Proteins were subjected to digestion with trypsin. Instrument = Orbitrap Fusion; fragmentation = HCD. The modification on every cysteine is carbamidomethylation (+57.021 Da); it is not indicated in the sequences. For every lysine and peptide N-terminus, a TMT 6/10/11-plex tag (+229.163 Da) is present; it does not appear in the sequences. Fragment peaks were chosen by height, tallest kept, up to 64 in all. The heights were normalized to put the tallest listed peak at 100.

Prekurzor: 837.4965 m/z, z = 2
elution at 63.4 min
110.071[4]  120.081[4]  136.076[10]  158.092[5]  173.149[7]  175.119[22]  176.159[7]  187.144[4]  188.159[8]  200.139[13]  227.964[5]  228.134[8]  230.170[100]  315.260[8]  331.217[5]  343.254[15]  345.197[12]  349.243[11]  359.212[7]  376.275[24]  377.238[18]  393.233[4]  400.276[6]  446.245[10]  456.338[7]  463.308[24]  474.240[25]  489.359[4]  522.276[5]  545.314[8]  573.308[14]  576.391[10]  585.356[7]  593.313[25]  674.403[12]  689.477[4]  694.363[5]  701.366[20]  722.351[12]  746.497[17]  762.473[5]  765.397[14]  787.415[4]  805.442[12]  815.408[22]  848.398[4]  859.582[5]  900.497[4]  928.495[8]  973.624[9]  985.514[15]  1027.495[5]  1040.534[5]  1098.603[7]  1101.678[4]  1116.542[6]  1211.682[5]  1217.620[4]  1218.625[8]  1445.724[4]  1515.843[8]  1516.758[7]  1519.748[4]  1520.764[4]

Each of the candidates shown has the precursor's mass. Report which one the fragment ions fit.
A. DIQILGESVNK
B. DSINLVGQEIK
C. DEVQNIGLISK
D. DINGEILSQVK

Which one? C, DEVQNIGLISK. In terms of matched b and y ions, the counts are 2 for A, 4 for B, 17 for C and 2 for D.

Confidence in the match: 0.99
Peak labels:
y1+ +K: 376.275
y2+ +S: 463.308
y3+ +I: 576.391
y4+ +L: 689.477
y5+ +G: 746.497
y6+ +I: 859.582
y7+ +N: 973.624
y8+ +Q: 1101.678
b1+ +D: 345.197
b2+ +E: 474.240
b3+ +V: 573.308
b4+ +Q: 701.366
b5+ +N: 815.408
b6+ +I: 928.495
b7+ +G: 985.514
b8+ +L: 1098.603
b9+ +I: 1211.682
a2+: 446.245
a3+: 545.314
a5+: 787.415
a6+: 900.497
intact tag: 230.170